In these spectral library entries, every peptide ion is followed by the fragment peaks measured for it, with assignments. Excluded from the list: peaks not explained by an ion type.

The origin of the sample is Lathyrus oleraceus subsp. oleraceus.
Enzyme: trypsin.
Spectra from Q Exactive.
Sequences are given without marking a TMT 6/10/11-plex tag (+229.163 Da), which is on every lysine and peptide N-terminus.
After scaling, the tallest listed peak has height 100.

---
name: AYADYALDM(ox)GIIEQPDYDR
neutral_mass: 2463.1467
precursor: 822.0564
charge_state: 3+
mass: [112.087, 136.076, 157.134, 158.092, 175.119, 177.069, 185.128, 205.064, 213.087, 215.139, 229.119, 230.170, 243.134, 251.102, 263.069, 273.120, 273.212, 279.097, 290.144, 300.154, 301.207, 320.091, 376.152, 436.181, 436.278, 453.209, 464.270, 491.177, 535.307, 551.209, 568.237, 648.261, 650.334, 665.289, 775.338, 776.322, 785.402, 793.347, 813.397, 856.441, 884.434, 904.375, 922.390, 997.520, 1035.474, 1112.546, 1205.583, 1252.607]
int: [3, 27, 3, 5, 33, 3, 3, 5, 11, 3, 5, 12, 4, 5, 13, 6, 5, 3, 3, 3, 14, 8, 7, 4, 4, 32, 15, 8, 11, 3, 4, 9, 100, 22, 3, 8, 10, 9, 62, 8, 70, 4, 16, 13, 33, 21, 9, 6]
ann: ["imm(R-NH3)", "imm(Y)", "int AL-CO", "y1-NH3", "y1", "int M(ox)G-CO", "int AL", "int M(ox)G", "int PD", "int IE-CO", "int LD", "tag ion", "int IE", "int DY-CO", "int DM(ox)", "y2-NH3", "a1", "int DY", "y2", "int ALD", "b1", "int DM(ox)G", "int LDM(ox)", "y3-NH3", "a2", "y3", "b2", "int PDYD", "b3", "y4-NH3", "y4", "y5-NH3", "b4", "y5", "y6-H2O", "y6-NH3", "a5", "y6", "b5", "a6", "b6", "y7-H2O", "y7", "b7", "y8", "b8", "y10", "b10-CH4SO"]
Confidence in the match: very high

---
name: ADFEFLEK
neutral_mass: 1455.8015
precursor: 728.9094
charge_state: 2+
mass: [120.081, 230.170, 273.212, 301.207, 376.275, 392.145, 416.234, 424.186, 487.307, 505.318, 535.308, 563.302, 618.402, 664.350, 692.345, 765.468, 811.419, 839.414, 894.509, 924.502, 952.499, 1041.578, 1053.539, 1081.536, 1139.583, 1156.610, 1456.806]
int: [13, 100, 14, 16, 36, 4, 80, 3, 3, 15, 9, 19, 14, 22, 64, 17, 19, 42, 9, 6, 20, 17, 3, 7, 2, 7, 43]
ann: ["imm(F)", "tag ion", "a1", "b1", "y1", "int DFE", "b2", "int FEF", "y2-H2O", "y2", "a3", "b3", "y3", "a4", "b4", "y4", "a5", "b5", "y5", "a6", "b6", "y6", "a7", "b7", "y7-NH3", "y7", "precursor"]
Confidence in the match: very high